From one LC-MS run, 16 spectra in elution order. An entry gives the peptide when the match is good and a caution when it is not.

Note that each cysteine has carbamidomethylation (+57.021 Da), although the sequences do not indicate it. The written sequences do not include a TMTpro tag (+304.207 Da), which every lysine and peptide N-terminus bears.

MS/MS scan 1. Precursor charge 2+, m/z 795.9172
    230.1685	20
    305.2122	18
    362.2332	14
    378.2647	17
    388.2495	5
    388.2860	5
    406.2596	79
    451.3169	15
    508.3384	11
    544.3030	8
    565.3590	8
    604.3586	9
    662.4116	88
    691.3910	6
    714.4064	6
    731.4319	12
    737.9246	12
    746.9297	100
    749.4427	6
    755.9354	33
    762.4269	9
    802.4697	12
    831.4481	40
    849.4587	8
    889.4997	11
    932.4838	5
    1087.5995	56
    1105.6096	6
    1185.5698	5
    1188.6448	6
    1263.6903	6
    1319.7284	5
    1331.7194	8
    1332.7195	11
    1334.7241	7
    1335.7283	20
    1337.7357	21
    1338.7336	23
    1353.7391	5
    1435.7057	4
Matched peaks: y1 +K (451.32), y2 +G (508.34), y3 +G (565.36), y4 +P (662.41), y9 (1185.57), b1 +T (406.26), b3 +PT (604.36), b4 +S (691.39), b5 +A (762.43), y5-H3PO4 (731.43), y6-H3PO4 (802.47), y7-H3PO4 (889.50), y9-H3PO4 (1087.60), y9-H3PO4²⁺ (544.30), b6-H3PO4 (831.45), a1 (378.26), prec-H3PO4²⁺ (746.93), whole tag (305.21)
Putative peptide: TPTSAS(+79.97)PGGK [confident, 99%]
Precursor mass error: -7.1 ppm
Bond coverage: 8 of 9

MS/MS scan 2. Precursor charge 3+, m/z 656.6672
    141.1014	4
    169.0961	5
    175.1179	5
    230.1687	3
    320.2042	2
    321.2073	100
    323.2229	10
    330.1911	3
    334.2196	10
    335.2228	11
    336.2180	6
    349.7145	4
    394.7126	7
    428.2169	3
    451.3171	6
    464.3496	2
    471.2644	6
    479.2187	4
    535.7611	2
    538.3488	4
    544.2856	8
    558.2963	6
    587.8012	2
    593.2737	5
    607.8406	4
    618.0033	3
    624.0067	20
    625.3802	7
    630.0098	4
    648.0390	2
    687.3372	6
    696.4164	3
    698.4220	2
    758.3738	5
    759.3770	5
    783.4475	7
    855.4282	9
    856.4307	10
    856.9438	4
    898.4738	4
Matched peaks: y1 +K (451.32), y2 +S (538.35), y3 +S (625.38), y4 +A (696.42), y5 +S (783.45), y6 +D (898.47), b5²⁺ (479.22), b6²⁺ +L (535.76), b7²⁺ +D (593.27), b3-H3PO4²⁺ (330.19), b4-H3PO4²⁺ (394.71), b7-H3PO4²⁺ (544.29), b8-H3PO4²⁺ (587.80), prec-H3PO4³⁺ (624.01)
Putative peptide: RES(+79.97)EALDSASSK [probable, 95%]
Precursor mass error: -3.1 ppm
Bond coverage: 7 of 11

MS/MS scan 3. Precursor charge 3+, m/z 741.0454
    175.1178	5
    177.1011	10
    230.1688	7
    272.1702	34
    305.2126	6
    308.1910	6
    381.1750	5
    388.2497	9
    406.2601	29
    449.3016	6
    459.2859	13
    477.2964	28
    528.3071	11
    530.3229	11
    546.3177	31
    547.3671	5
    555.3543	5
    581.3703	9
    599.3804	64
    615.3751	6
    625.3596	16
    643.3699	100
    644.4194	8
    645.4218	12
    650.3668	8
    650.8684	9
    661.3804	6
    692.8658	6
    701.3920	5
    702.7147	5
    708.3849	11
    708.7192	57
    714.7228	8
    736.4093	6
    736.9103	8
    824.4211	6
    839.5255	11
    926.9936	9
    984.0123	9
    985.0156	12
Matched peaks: y1 +R (175.12), y2 +P (272.17), b9²⁺ (650.37), b11²⁺ +TA (736.41), y8-H3PO4 (824.42), prec-H3PO4³⁺ (708.38), whole tag (305.21), b9²⁺ 13C (650.87), b11²⁺ 13C (736.91)
Putative peptide: QRPASLVQDTAPAET(+79.97)PR [possible, 50%]

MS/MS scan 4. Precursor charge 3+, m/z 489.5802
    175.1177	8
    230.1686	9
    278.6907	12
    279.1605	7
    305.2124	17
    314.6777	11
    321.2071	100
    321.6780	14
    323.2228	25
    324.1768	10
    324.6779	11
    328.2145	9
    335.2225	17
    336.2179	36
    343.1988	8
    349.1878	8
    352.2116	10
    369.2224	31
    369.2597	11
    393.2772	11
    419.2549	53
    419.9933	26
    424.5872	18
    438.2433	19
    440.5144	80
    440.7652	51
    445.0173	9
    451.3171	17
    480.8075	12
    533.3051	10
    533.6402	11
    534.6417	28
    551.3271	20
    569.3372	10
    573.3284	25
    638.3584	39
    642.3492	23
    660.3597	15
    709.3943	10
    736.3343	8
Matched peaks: y1 +R (175.12), y3 +PP (369.22), y6 +SLS(+79.97) (736.33), b2 +GG (419.25), b4 +PG (573.33), b5 +S (660.36), y4-H3PO4 (438.24), y5-H3PO4 (551.33), y6-H3PO4 (638.36), y7-H3PO4 (709.39), b5-H2O (642.35), whole tag (305.21)
Putative peptide: GGPGSASLS(+79.97)PPR [probable, 90%] / GGPGSAS(+79.97)LSPPR [unlikely, 5%]
Precursor mass error: -4.3 ppm
Bond coverage: 6 of 11

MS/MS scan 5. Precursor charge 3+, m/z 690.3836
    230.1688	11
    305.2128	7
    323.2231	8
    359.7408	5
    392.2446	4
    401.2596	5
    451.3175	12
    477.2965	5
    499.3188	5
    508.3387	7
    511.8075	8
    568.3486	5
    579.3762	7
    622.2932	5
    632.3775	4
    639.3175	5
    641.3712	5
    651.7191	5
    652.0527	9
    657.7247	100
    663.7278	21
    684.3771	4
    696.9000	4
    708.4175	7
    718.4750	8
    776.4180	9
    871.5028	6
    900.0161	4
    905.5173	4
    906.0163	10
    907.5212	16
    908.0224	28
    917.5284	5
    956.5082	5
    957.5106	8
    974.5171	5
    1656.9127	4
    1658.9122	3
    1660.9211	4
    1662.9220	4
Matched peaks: y1 +K (451.32), y2 +G (508.34), y3 +A (579.38), y4 +E (708.42), b1 +S (392.24), b3²⁺ +KE (477.30), b4-H3PO4²⁺ (511.81), b5-H3PO4²⁺ (568.35), b6-H3PO4²⁺ (632.38), b7-H3PO4²⁺ (696.90), prec-H3PO4³⁺ (657.72), prec-H2O³⁺ (684.38), whole tag (305.21)
Putative peptide: SKES(+79.97)LQEAGK [confident, 98%]
Precursor mass error: -4.7 ppm
Bond coverage: 6 of 9

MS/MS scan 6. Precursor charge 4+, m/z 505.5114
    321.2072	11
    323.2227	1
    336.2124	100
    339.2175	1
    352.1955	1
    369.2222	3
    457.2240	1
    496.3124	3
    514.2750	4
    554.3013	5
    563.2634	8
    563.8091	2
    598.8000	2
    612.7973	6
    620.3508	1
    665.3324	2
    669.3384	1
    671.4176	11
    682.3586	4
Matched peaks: y3 +PPR (369.22), y5 +GQ (554.30), y6 +Q (682.36), b5²⁺ (457.22), b7²⁺ +PD (563.26), b8²⁺ +V (612.80), b9²⁺ +L (669.34), y3-NH3 (352.20), y6-NH3 (665.33), b7-H3PO4²⁺ (514.28), b8-H3PO4²⁺ (563.81), b9-H3PO4²⁺ (620.35)
Putative peptide: RPSTS(+79.97)PDVLQGQPPR [likely, 65%] / RPS(+79.97)TSPDVLQGQPPR [unlikely, 15%] / RPST(+79.97)SPDVLQGQPPR [unlikely, 10%]

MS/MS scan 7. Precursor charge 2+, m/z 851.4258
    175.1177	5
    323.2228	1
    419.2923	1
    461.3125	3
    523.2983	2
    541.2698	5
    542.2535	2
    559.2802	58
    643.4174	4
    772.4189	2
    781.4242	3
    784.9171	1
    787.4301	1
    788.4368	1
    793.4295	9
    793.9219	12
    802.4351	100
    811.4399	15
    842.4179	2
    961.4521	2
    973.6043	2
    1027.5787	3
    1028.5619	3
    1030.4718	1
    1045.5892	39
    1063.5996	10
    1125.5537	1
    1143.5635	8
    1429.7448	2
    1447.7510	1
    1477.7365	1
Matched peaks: y1 +R (175.12), y5 (559.28), y9 (961.45), b1 +R (461.31), b7 (1143.56), y5-H2O (541.27), y5-NH3 (542.25), y10-H3PO4 (1030.47), b3-H3PO4 (643.42), b7-H3PO4 (1045.59), b7-H2O (1125.55), b7-H3PO4²⁺ (523.30), b11-H3PO4 (1429.74), prec-H3PO4²⁺ (802.44), prec-H2O²⁺ (842.42)
Putative peptide: RLS(+79.97)SLSDPASER [probable, 95%]
Precursor mass error: -2.9 ppm
Bond coverage: 4 of 11

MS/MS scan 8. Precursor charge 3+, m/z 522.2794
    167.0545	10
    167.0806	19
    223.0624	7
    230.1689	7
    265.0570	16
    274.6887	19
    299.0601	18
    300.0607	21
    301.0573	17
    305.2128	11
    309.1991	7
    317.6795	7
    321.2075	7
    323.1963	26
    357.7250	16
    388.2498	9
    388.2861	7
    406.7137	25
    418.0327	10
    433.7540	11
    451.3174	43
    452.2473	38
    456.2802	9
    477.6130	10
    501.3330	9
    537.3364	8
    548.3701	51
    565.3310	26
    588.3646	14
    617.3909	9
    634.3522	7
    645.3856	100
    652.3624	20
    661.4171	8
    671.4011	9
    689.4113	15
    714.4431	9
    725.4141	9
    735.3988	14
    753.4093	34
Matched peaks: y1 +K (451.32), y2 +P (548.37), y2²⁺ (274.69), y4²⁺ +PS(+79.97) (406.71), b1 +M(+15.99) (452.25), b2 +I (565.33), b3 +S (652.36), b4 +T (753.41), y3-H3PO4 (617.39), y3-H3PO4²⁺ (309.20), y4-H3PO4 (714.44), y4-H3PO4²⁺ (357.73), b2-CH4SO (501.33), b3-CH4SO (588.36), b3-H2O (634.35), b4-CH4SO (689.41), b4-H2O (735.40), a2 (537.34), a4 (725.41), int. PS(+79.97) (265.06), whole tag (305.21)
Putative peptide: M(+15.99)ISTPS(+79.97)PK [confident, 99%]
Precursor mass error: -4.2 ppm
Bond coverage: 6 of 7

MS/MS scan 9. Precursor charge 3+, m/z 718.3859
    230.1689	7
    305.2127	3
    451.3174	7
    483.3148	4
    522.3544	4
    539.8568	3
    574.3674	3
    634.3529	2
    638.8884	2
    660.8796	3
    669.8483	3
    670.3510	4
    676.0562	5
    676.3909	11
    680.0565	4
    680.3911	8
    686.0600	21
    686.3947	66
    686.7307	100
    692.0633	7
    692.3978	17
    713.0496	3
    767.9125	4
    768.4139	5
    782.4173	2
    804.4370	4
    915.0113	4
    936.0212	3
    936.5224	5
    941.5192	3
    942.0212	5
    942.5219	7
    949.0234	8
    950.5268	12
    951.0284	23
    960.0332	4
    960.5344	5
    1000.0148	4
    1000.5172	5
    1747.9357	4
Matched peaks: y1 +K (451.32), y2 +A (522.35), whole tag (305.21)
Putative peptide: ETAY(+79.97)IVERPSTAK [unlikely, 20%] / ETAYIVERPS(+79.97)TAK [unlikely, 10%]

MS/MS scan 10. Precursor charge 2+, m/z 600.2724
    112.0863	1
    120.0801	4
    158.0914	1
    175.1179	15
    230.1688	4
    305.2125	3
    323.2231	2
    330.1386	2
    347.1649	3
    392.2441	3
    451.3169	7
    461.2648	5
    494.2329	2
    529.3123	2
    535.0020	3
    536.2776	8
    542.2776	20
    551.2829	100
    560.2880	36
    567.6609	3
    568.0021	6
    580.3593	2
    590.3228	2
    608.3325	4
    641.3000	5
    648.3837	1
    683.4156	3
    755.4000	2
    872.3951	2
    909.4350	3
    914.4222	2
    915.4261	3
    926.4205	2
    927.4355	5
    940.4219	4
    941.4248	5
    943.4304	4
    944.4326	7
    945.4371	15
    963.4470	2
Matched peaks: y1 +R (175.12), y3 +GD (347.16), y4 +F (494.23), y5 +F (641.30), b1 +S (392.24), y1-NH3 (158.09), y3-NH3 (330.14), b2-H3PO4 (461.26), b3-H3PO4 (608.33), b4-H3PO4 (755.40), prec-H3PO4²⁺ (551.28), immonium R-NH3 (112.09), immonium F (120.08), whole tag (305.21)
Putative peptide: SS(+79.97)FFGDR [probable, 95%]
Precursor mass error: -3.5 ppm
Bond coverage: 5 of 6

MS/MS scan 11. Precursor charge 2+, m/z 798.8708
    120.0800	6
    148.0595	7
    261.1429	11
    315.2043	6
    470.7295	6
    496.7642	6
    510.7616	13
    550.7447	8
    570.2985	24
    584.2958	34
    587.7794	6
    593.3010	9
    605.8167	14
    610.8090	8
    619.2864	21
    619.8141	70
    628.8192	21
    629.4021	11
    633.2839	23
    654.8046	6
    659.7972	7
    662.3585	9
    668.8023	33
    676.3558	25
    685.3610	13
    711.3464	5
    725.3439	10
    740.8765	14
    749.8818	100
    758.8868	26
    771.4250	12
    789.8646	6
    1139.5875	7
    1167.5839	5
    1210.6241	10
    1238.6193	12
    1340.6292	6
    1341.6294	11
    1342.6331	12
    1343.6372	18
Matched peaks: y1 +E (148.06), y2 +L (261.14), b8²⁺ (633.28), b9²⁺ +A (668.80), b10²⁺ +L (725.34), b3-H3PO4 (629.40), b6-H2O²⁺ (470.73), b7-H3PO4²⁺ (510.76), b7-H2O²⁺ (550.74), b8-H3PO4 (1167.58), b8-H3PO4²⁺ (584.30), b9-H3PO4 (1238.62), b9-H3PO4²⁺ (619.81), b9-H2O²⁺ (659.80), b10-H3PO4²⁺ (676.36), prec-H3PO4²⁺ (749.88), prec-H2O²⁺ (789.86), immonium F (120.08)
Putative peptide: RVS(+79.97)SGSCFALE [possible, 60%] / RVSSGS(+79.97)CFALE [unlikely, 30%] / RVSS(+79.97)GSCFALE [unlikely, 5%]

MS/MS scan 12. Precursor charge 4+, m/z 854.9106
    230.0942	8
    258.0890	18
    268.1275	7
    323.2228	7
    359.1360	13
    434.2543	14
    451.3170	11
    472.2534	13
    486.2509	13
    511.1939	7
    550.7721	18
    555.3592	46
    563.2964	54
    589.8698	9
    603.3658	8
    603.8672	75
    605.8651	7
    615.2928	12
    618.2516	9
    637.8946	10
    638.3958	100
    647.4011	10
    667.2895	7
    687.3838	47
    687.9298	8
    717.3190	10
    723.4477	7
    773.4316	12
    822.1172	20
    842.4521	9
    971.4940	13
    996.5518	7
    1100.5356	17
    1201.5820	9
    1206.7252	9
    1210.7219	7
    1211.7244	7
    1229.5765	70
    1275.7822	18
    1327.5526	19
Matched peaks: y1 +K (451.32), y4²⁺ +PEK (555.36), y6²⁺ +PS(+79.97) (687.38), b1 +E (434.25), b2 +E (563.30), b4 +PL (773.43), b8 (1327.55), y5-H3PO4²⁺ (589.87), y6-H3PO4 (1275.78), y6-H3PO4²⁺ (638.40), y7-H3PO4²⁺ (687.93), y8-H3PO4²⁺ (723.45), y13-H3PO4²⁺ (996.55), b5-H3PO4 (842.45), b6-H3PO4 (971.49), b7-H3PO4 (1100.54), b8-H3PO4 (1229.58), int. PC-CO (230.09), int. PC (258.09), int. PCT (359.14), int. PCTSTA (618.25)
Putative peptide: EEPLS(+79.97)EEEPCTSTAVPS(+79.97)PEKK [confident, 98%]
Precursor mass error: -5.7 ppm
Bond coverage: 7 of 20

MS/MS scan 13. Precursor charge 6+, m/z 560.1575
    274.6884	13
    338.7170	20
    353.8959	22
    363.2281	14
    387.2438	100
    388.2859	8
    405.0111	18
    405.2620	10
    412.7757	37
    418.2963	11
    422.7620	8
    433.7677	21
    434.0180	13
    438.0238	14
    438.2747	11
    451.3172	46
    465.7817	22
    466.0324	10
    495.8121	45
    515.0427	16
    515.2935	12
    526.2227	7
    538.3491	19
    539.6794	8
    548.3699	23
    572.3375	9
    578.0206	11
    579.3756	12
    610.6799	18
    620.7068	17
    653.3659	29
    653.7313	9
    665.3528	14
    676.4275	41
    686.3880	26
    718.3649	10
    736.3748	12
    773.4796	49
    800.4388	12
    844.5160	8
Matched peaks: y1 +K (451.32), y2 +Q (579.38), y3 +P (676.43), y3²⁺ (338.72), y4 +P (773.48), y4²⁺ (387.24), y5 +A (844.52), y5²⁺ (422.76), b2²⁺ +SK (412.78), b7³⁺ (572.34), b8³⁺ +D (610.68), b9³⁺ +Q (653.37), b10³⁺ +V (686.39), b14³⁺ (800.44), b4-H3PO4²⁺ (495.81)
Putative peptide: SKPS(+79.97)PPKDQVLGDGIAPPQK [probable, 95%]
Precursor mass error: -1.3 ppm
Bond coverage: 11 of 19

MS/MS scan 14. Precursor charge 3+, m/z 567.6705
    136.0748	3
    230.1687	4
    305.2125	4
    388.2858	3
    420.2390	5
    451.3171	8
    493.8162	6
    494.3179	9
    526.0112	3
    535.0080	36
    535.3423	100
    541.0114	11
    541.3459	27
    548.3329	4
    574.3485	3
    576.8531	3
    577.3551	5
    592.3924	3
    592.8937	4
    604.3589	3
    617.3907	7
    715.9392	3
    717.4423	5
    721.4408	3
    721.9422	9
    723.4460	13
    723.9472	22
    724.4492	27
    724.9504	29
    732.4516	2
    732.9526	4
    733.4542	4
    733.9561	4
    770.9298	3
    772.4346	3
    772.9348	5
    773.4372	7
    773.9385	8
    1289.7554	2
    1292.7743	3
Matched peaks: y1 +K (451.32), b1 +D (420.24), b3 +LA (604.36), b4 +L (717.44), b6²⁺ +LR (493.82), y3-H3PO4 (617.39), y8-H3PO4²⁺ (592.39), b8-H3PO4²⁺ (576.85), prec-H3PO4³⁺ (535.01), whole tag (305.21), y8-H3PO4²⁺ 13C (592.89)
Putative peptide: DLALLRPS(+79.97)K [likely, 75%]

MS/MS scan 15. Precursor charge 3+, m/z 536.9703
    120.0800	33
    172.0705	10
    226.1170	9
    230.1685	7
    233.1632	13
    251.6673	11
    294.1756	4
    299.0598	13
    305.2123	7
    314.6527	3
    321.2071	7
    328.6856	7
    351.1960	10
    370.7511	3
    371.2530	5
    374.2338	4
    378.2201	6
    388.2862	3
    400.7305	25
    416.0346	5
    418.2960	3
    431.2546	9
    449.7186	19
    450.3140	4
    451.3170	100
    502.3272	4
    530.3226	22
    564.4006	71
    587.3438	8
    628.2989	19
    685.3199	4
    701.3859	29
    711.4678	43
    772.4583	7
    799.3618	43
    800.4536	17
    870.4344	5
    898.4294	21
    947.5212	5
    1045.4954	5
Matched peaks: y1 +K (451.32), y2 +I (564.40), y3 +F (711.47), b3 +S(+79.97)GV (628.30), b4 +G (685.32), b5 +N (799.36), b6 +V (898.43), b7 +F (1045.50), b2-H3PO4 (431.25), b3-H3PO4 (530.32), b4-H3PO4 (587.34), b5-H3PO4 (701.39), b6-H3PO4 (800.45), b7-H3PO4 (947.52), a6 (870.43), int. GN (172.07), immonium F (120.08), whole tag (305.21)
Putative peptide: S(+79.97)GVGNVFIK [confident, 99%]
Precursor mass error: -2.7 ppm
Bond coverage: 6 of 8

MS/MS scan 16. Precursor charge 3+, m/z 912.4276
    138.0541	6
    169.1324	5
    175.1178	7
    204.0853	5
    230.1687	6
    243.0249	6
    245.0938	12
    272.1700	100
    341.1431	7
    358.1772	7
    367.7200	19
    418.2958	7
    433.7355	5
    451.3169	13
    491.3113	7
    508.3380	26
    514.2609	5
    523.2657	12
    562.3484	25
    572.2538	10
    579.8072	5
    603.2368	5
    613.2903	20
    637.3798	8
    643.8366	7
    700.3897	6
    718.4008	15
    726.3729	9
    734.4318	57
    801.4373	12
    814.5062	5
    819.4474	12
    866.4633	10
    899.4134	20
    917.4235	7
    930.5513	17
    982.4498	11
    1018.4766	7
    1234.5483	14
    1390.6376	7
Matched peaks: y1 +R (175.12), y2 +P (272.17), y5 +PED (613.29), y6 +L (726.37), y8 +YE (1018.48), y10 +SE (1234.55), y12 +GV (1390.64), b1 +L (418.30), b6 (917.42), b5-H3PO4 (718.40), b6-H3PO4 (819.45), b6-H2O (899.41), int. PM(+15.99) (245.09), int. PM(+15.99)L (358.18)
Putative peptide: LS(+79.97)SSGTPM(+15.99)LAGVSEYELPEDPR [unlikely, 30%] / LSS(+79.97)SGTPM(+15.99)LAGVSEYELPEDPR [unlikely, 30%] / LSSS(+79.97)GTPM(+15.99)LAGVSEYELPEDPR [unlikely, 25%]

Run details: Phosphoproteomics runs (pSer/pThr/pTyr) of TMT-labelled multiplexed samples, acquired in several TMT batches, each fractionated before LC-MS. Sample details: fraction: 6. Enzyme: trypsin. Ions fragmented via HCD.